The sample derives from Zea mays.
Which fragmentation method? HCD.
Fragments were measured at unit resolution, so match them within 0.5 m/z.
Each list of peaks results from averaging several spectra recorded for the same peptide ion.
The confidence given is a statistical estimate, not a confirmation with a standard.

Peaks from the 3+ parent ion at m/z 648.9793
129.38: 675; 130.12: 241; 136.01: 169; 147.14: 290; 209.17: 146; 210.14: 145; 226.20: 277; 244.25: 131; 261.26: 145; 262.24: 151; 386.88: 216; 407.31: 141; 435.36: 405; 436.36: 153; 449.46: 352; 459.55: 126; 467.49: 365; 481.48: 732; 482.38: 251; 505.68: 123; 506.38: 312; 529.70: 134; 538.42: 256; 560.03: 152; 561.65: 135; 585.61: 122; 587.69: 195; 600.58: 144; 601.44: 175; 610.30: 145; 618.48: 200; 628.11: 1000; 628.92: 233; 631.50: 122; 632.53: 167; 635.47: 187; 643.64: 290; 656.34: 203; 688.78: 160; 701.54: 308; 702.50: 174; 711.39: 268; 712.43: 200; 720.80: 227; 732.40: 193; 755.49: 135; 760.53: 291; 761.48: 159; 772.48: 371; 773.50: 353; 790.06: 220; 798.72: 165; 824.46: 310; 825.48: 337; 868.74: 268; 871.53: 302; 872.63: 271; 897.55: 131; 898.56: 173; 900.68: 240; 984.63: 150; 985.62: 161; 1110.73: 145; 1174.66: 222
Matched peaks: b7++ 481.48; b3+ 435.36; y7+ 772.48; y5+ 506.38; b6+ 824.46; y8+ 871.53; y1+ 147.14; b5+ 711.39; y7++ 386.88; b9++ 587.69; y6+ 635.47; y9+ 984.63; y2+ 261.26; a3+ 407.31; y10++ 561.65; y2-NH3+ 244.25
Top candidate: RYDM[Oxidation]ELHLVHESSANK
Estimated probability: 0.99
Bond coverage: 10 of 15
Residues whose order the peaks leave open: R1-D3, M4-E5, S12-A14